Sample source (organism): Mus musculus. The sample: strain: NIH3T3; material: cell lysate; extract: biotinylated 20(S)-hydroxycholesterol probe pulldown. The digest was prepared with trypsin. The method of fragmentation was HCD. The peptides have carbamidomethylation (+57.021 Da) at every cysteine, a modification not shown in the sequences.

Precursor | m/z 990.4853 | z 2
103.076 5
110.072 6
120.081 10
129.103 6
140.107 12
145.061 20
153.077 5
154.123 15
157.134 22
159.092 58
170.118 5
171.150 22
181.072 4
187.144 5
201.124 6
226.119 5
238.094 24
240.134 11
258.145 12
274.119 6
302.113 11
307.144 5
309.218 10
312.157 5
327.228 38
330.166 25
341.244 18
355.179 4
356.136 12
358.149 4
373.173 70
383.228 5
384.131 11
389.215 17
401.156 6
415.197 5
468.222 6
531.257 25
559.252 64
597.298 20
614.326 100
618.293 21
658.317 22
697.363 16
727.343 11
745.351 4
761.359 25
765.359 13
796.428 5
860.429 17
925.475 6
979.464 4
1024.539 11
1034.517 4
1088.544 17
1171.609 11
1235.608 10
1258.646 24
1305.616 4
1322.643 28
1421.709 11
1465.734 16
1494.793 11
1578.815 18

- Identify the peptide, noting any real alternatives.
  (carb)-TIDWVSFVEVM(ox)PQNQK
Confidence in the match: good, 90%

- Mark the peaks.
  389.215 -> y3, 614.326 -> y5, 761.359 -> y6, 860.429 -> y7, 1088.544 -> y9, 1235.608 -> y10, 1322.643 -> y11, 1421.709 -> y12, 145.061 -> b1, 258.145 -> b2, 373.173 -> b3, 559.252 -> b4, 658.317 -> b5, 745.351 -> b6, 129.103 -> y1-H2O, 597.298 -> y5-NH3, 697.363 -> y6-CH4SO, 796.428 -> y7-CH4SO, 925.475 -> y8-CH4SO, 1024.539 -> y9-CH4SO, 1171.609 -> y10-CH4SO, 1258.646 -> y11-CH4SO, 1305.616 -> y11-NH3, 240.134 -> b2-H2O, 727.343 -> b6-H2O, 531.257 -> a4, 226.119 -> internal-PQ, 274.119 -> internal-DW-CO, 302.113 -> internal-DW, 415.197 -> internal-IDW, 468.222 -> internal-PQNQ, 120.081 -> immonium F, 159.092 -> immonium W

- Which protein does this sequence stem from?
  ATP synthase peripheral stalk subunit d, mitochondrial (Atp5pd, Q9DCX2), residues 10 to 25.

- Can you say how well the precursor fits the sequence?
  The error is +5.1 ppm relative to the theoretical m/z of 990.4802.